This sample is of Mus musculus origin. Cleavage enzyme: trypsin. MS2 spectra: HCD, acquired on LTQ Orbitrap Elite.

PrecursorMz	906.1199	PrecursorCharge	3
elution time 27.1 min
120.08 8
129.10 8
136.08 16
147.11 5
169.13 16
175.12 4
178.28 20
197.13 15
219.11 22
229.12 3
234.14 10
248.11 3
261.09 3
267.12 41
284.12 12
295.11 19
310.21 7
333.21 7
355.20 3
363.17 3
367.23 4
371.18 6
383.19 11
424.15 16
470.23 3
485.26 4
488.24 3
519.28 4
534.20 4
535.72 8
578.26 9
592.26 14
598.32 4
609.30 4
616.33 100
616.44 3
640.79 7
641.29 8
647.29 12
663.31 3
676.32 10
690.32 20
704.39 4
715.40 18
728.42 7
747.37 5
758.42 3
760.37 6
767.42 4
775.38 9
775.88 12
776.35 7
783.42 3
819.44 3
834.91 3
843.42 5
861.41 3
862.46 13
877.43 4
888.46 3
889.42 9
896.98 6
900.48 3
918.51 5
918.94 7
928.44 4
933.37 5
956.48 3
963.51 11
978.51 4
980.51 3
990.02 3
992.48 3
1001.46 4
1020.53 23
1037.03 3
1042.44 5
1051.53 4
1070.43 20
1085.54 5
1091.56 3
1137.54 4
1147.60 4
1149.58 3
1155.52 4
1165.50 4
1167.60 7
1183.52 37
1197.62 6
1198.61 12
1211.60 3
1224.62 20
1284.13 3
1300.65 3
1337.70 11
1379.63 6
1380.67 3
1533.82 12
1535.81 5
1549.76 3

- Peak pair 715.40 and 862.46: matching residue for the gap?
  Subtraction gives 147.06, which matches the residue mass of phenylalanine (F) (147.07).

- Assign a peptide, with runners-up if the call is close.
  YMELSDGHHIPVLGFGTFVPGEVSK
Confidence in the match: 0.99

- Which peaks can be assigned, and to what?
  [(120.08, "imm F"), (129.10, "y1-H2O"), (136.08, "imm Y"), (147.11, "y1"), (169.13, "int. PV-CO"), (197.13, "int. PV"), (229.12, "int. EV"), (234.14, "y2"), (261.09, "int. ME"), (267.12, "a2"), (284.12, "int. PGE"), (295.11, "b2"), (310.21, "int. IPV"), (333.21, "y3"), (363.17, "int. GFGT"), (367.23, "int. PVLG"), (383.19, "int. VPGE"), (424.15, "b3"), (470.23, "int. PGEVS"), (485.26, "int. HHIP"), (519.28, "y5"), (535.72, "b9^2"), (592.26, "b10^2"), (598.32, "y6-H2O"), (616.33, "y6"), (640.79, "b11^2"), (641.29, "b11^2 iso1"), (690.32, "b12^2"), (715.40, "y7"), (758.42, "y15-H2O^2"), (767.42, "y15^2"), (775.38, "b14^2"), (775.88, "b14^2 iso1"), (862.46, "y8"), (877.43, "b16^2"), (918.94, "b17-H2O^2"), (933.37, "b8"), (963.51, "y9"), (980.51, "y19-H2O^2"), (992.48, "b18-H2O^2"), (1001.46, "b18^2"), (1020.53, "y10"), (1042.44, "a9"), (1070.43, "b9"), (1149.58, "y11-H2O"), (1155.52, "a10"), (1165.50, "b10-H2O"), (1167.60, "y11"), (1183.52, "b10"), (1224.62, "y12"), (1337.70, "y13"), (1379.63, "b12"), (1533.82, "y15")]

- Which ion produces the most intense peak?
  m/z 616.33: y6, the last 6 residues (PGEVSK), charge 1+.

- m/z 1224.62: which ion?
  The peak at m/z 1224.62 is assigned to y12, which represents the last 12 residues (GFGTFVPGEVSK), charge 1+.